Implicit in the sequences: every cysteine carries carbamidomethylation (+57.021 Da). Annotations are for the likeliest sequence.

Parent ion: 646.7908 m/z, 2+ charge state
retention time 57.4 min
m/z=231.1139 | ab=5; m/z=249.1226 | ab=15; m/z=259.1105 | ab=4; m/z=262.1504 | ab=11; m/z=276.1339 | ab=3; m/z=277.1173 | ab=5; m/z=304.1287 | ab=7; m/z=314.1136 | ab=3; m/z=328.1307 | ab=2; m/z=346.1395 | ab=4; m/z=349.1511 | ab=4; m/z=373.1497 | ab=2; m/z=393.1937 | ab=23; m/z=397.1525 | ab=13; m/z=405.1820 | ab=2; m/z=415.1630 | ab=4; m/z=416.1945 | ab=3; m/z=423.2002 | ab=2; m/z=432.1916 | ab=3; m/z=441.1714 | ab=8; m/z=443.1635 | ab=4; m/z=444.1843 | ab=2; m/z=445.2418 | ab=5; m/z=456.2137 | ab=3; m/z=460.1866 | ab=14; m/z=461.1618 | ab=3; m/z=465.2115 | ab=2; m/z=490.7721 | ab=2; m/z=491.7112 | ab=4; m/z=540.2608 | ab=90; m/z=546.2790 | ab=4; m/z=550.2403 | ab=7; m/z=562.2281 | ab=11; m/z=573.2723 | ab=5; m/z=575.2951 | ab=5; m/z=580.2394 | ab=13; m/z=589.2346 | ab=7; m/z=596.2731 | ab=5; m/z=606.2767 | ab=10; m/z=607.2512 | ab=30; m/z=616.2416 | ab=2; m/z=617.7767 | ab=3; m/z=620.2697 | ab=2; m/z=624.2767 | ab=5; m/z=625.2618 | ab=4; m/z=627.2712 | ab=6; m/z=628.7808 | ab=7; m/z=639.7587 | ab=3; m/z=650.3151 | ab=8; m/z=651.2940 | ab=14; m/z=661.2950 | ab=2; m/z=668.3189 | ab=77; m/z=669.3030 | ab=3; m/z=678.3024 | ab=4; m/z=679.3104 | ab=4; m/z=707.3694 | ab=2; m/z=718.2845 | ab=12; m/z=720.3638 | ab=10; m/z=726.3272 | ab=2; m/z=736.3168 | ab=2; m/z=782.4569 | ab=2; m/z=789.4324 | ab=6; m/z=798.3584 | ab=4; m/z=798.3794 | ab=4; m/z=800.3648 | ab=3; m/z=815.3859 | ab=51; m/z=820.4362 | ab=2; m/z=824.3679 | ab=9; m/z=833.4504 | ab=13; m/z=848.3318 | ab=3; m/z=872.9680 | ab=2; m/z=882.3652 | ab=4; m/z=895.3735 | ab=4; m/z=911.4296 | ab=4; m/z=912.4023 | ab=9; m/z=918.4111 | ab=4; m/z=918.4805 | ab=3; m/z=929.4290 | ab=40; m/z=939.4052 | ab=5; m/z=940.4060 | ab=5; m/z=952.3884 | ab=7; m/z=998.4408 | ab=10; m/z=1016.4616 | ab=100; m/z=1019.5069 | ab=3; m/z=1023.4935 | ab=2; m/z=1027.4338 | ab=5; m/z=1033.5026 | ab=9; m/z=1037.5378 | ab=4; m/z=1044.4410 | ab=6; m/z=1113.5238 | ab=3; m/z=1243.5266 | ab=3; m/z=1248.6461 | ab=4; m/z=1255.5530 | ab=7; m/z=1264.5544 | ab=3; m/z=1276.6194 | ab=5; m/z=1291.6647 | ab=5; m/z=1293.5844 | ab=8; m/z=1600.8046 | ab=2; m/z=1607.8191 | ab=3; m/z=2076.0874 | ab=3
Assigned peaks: 262.1504 [y2 +SR] | 393.1937 [y3 +M] | 540.2608 [y4 +F] | 668.3189 [y5 +Q] | 815.3859 [y6 +F] | 929.4290 [y7 +N] | 1016.4616 [y8 +S] | 277.1173 [b2 +EF] | 625.2618 [b5 +SNF] | 651.2940 [y5-NH3] | 798.3584 [y6-NH3] | 912.4023 [y7-NH3] | 456.2137 [y7-H2O^2] | 998.4408 [y8-H2O] | 259.1105 [b2-H2O] | 346.1395 [b3-H2O] | 460.1866 [b4-H2O] | 461.1618 [b4-NH3] | 607.2512 [b5-H2O] | 249.1226 [a2] | 276.1339 [FQ internal] | 349.1511 [FSN internal] | 423.2002 [FQF internal]
Proposed peptide: EFSNFQFMSR [99%]
Chemical formula: C58H81N15O17S | Theoretical neutral mass: 1291.5656 Da | Cleavages seen: 7 of 9 | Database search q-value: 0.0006 | Residues whose order the peaks leave open: E1-F2, S9-R10

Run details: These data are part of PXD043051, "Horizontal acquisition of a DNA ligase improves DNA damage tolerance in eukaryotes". The sample material stems from Adineta vaga. The sample: material: whole animal soluble protein extract. Proteins were digested with trypsin. The mass spectrometer was timsTOF Pro.